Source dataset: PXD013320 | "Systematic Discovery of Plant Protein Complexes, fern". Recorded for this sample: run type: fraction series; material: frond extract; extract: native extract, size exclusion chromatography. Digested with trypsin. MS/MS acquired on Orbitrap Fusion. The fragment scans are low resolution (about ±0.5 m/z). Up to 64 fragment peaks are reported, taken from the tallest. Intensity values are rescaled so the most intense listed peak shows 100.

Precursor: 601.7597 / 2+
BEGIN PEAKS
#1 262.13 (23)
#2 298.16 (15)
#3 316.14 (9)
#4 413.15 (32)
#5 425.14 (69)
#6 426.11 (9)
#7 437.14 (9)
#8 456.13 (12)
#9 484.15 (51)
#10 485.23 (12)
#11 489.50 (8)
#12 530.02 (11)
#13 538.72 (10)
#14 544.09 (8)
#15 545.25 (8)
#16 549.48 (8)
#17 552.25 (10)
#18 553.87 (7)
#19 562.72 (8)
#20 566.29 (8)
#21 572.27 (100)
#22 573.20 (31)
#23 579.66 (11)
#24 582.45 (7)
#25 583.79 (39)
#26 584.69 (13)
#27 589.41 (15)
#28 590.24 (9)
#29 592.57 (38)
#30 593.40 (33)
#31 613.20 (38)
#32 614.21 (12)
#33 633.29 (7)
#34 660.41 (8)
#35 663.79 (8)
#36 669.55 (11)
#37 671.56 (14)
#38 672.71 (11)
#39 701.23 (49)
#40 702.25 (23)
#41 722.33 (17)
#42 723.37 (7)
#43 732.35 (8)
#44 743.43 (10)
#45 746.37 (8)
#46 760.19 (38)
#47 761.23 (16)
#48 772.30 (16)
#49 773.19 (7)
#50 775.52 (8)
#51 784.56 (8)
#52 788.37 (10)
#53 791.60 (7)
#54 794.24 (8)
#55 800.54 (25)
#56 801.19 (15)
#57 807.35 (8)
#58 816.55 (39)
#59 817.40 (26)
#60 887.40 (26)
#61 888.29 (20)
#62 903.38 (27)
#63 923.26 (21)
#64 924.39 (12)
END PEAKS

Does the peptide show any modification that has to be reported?
Negative.

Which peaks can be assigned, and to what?
y2+ +SR 262.13, y3+ +Y 425.14, y4+ +F 572.27, y5+ +E 701.23, y6+ +A 772.30, y7+ +D 887.40, b2+ +EW 316.14, b2-H2O+ 298.16, b3-H2O+ 413.15, b4-H2O+ 484.15, b5-H2O+ 613.20, b7-H2O+ 923.26, precursor-H2O++ 592.57, y3+ M+1 426.11, b4-H2O+ M+1 485.23, y4+ M+1 573.20, b5-H2O+ M+1 614.21, y5+ M+1 702.25, y6+ M+1 773.19, b7-H2O+ M+1 924.39

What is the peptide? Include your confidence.
1. EWDAEFYSR - confident

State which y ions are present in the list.
y2, y3, y4, y5, y6 and y7.

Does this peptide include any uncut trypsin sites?
No site was missed.

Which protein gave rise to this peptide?
Flavin-containing monooxygenase (KP509_34G041100, A0A8T2QKK6), residues 414 to 422.

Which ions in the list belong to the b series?
b2.